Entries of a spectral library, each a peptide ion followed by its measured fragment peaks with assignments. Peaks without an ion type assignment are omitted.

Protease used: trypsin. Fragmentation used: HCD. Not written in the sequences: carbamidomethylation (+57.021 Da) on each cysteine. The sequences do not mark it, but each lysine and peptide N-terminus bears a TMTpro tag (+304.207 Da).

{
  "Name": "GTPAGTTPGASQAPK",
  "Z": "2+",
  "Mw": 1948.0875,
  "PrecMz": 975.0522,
  "mz": [226.119,305.215,313.151,327.166,362.236,428.214,435.289,441.209,445.274,451.320,463.284,512.247,530.310,542.327,548.373,601.400,603.379,619.410,631.374,688.395,729.458,730.443,743.913,747.469,761.448,771.431,789.443,834.501,862.495,872.480,890.491,962.560,966.047,1041.601,1042.590,1044.567,1059.612,1087.609,1115.602,1160.662,1184.625,1202.636,1261.708,1302.699,1312.682,1318.729,1330.694,1373.736,1383.720,1401.731,1486.820],
  "intensity": [0.03,0.09,0.02,0.02,0.13,0.01,0.11,0.03,0.02,0.11,0.39,0.05,0.03,0.01,1.00,0.01,0.05,0.20,0.14,0.08,0.01,0.03,0.02,0.04,0.03,0.03,0.14,0.10,0.04,0.08,0.26,0.02,0.05,0.01,0.01,0.03,0.30,0.02,0.05,0.04,0.01,0.03,0.01,0.01,0.03,0.03,0.07,0.01,0.02,0.08,0.06],
  "assignment": ["int. PAG","intact tag","int. PGAS","int. TPAG","b1","int. PAGTT","a2","int. PGASQ","b2-18","y1","b2","int. PGASQA","y8^2","b3-18","y2","y3-18","a4","y3","b4","b5","y4-18","y4-17","y13^2","y4","a6","b6-18","b6","y5","a7","b7-18","b7","y7","p-18^2","y8-18","y8-17","b9","y8","a10","b10","y9","b11-18","b11","y10","a12","b12-18","y11","b12","a13","b13-18","b13","y13"]
}
Estimated probability: 0.99